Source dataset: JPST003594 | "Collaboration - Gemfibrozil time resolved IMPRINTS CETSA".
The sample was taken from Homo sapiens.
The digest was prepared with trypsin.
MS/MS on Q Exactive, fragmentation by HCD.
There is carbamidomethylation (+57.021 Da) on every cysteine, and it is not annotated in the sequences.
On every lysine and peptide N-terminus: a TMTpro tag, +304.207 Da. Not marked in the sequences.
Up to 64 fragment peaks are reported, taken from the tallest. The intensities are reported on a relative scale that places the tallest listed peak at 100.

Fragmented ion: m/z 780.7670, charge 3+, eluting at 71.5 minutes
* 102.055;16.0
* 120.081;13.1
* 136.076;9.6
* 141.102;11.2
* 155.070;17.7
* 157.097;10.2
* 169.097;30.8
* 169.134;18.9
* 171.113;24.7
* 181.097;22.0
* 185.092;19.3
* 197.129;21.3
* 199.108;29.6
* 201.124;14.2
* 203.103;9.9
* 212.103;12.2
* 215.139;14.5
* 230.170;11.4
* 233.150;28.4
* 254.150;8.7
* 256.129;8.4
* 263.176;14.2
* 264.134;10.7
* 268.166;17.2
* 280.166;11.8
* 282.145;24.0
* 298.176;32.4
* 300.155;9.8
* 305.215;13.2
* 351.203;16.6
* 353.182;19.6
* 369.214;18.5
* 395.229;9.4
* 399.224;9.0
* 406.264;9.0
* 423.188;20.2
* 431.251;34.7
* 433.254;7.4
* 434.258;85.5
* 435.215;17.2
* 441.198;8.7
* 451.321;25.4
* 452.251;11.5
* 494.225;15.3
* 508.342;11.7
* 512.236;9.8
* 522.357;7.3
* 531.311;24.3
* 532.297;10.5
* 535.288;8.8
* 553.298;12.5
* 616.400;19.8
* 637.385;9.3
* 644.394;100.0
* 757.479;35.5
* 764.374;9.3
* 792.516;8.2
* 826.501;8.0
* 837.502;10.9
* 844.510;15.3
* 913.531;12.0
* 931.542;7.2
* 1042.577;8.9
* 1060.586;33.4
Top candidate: EPILSSEPSPAVTPVTPTTL - secure
Modifications: only the fixed ones; Formula: C99[13C]7H175N21[15N]2O35; Error: -0.2 ppm; Explained intensity: 58%; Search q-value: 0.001; Taxon: Homo sapiens; Specificity: one end was not made by the enzyme; Order not shown by the fragments: P8-V15, P17-T18, T19-L20
Explained peaks: 102.055 immonium E; 215.139 y2-H2O; 233.150 y2; 256.129 internal-SPA; 264.134 internal-PSP-H2O; 268.166 internal-PAV; 280.166 internal-VTP-H2O; 282.145 internal-PSP; 298.176 internal-VTP; 300.155 internal-TPT; 305.215 whole tag; 353.182 internal-PSPA; 369.214 internal-PAVT; 395.229 internal-PVTP; 399.224 internal-TPVT; 406.264 a1; 431.251 y4; 434.258 b1; 452.251 internal-PSPAV; 531.311 b2; 532.297 y5; 553.298 internal-PSPAVT; 616.400 a3; 644.394 b3; 757.479 b4; 826.501 b5-H2O; 844.510 b5; 913.531 b6-H2O; 931.542 b6; 1042.577 b7-H2O; 1060.586 b7